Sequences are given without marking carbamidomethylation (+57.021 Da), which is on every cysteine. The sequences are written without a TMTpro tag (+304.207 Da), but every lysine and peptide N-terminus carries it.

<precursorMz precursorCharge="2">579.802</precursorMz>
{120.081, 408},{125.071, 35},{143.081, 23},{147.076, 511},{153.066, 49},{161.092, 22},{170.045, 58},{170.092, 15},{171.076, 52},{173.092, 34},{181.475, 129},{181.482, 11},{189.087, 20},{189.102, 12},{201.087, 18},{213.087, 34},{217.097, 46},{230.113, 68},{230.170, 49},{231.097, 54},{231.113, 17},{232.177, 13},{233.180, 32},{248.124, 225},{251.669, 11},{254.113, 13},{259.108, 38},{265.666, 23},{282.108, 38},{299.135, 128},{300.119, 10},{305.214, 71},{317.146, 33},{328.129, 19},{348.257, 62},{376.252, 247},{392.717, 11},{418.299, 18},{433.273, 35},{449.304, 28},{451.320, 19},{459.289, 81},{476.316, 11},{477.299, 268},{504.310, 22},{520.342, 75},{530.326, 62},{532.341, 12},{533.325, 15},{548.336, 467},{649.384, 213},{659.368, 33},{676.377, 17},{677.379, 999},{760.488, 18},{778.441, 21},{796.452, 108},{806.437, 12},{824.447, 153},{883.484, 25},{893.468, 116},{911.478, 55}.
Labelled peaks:
y1: 147.076
y2: 248.124
b1: 376.252
b2: 477.299
b3: 548.336
b4: 677.379
b5: 824.447
b6: 911.478
y2-H2O: 230.113
y2-NH3: 231.097
y3-H2O: 317.146
b2-H2O: 459.289
b3-H2O: 530.326
b4-H2O: 659.368
b5-H2O: 806.437
b6-H2O: 893.468
a1: 348.257
a2: 449.304
a3: 520.342
a4: 649.384
a5: 796.452
a6: 883.484
int. ST-CO: 161.092
int. ST-H2O: 171.076
int. TA: 173.092
int. ST: 189.087
int. AE: 201.087
imm. F: 120.081
cleaved tag: 305.214
Possible peptides:
1. ATAEFSTQ [secure]
PTMs: only the fixed ones; Elemental formula: C44[13C]7H80N10[15N]2O18; Calculated mass: 1157.5889 Da; Bonds covered: 7 of 7; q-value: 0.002; Specificity: one end was not made by the enzyme; Order taken from the database: none

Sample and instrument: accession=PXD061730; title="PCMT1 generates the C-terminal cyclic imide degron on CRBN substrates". Organisms in this study: Homo sapiens and Mus musculus. Experimental condition: run type: fraction series; material: hippocampus; tmt channels: wild type and Crbn knockout mice (4 each); fraction: 4. The proteins underwent trypsin digestion. Mass spectrometer: Orbitrap Eclipse. Fragmentation method: HCD.